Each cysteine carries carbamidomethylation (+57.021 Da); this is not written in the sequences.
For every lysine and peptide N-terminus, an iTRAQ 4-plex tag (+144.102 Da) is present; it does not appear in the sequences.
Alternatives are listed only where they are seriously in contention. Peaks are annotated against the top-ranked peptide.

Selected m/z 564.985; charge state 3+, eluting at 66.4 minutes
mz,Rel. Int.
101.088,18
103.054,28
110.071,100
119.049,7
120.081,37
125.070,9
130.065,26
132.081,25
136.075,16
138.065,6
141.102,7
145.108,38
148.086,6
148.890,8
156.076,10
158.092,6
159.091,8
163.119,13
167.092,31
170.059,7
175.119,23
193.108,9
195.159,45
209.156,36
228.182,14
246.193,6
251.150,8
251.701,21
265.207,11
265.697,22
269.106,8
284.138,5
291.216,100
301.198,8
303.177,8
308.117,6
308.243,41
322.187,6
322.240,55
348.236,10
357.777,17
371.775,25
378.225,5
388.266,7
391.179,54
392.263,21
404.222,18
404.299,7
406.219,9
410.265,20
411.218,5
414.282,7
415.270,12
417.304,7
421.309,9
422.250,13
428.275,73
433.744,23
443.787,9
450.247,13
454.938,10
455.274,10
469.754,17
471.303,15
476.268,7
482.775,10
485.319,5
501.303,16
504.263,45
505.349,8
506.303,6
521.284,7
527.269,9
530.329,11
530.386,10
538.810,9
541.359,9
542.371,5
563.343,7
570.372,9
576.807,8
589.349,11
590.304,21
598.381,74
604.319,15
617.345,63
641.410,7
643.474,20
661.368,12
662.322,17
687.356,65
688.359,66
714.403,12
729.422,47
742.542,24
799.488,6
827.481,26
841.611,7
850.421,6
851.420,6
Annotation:
291.216  y1
428.275  y2
541.359  y3
598.381  y4
729.422  y5
433.744  y6 2+
538.810  y8 2+
391.179  b2
504.263  b3
617.345  b4
714.403  b5
827.481  b6
482.775  b7 2+
576.807  b9 2+
410.265  y2-H2O
476.268  a3
589.349  a4
799.488  a6
110.071  imm. H
145.108  whole tag
Proposed peptide: MDLLPLHMGLHK
ID confidence: 0.99
Formula: C71[13C]6H129N19[15N]2O17S2 | Share of listed intensity explained: 38% | Organism: Homo sapiens | Measured neutral mass: 1691.933 Da | Order not fixed by the main ion series: M1-D2

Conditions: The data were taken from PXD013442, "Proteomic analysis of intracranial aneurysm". Derived from Homo sapiens. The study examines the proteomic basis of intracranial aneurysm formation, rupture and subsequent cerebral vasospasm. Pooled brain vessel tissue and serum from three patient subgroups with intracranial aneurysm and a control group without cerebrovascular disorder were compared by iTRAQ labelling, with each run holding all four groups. Sample details: material: brain vessel tissue; groups in itraq mix: control and three intracranial aneurysm subgroups (pooled). Enzymatic digestion was performed using trypsin. MS2 spectra: HCD, acquired on LTQ Orbitrap.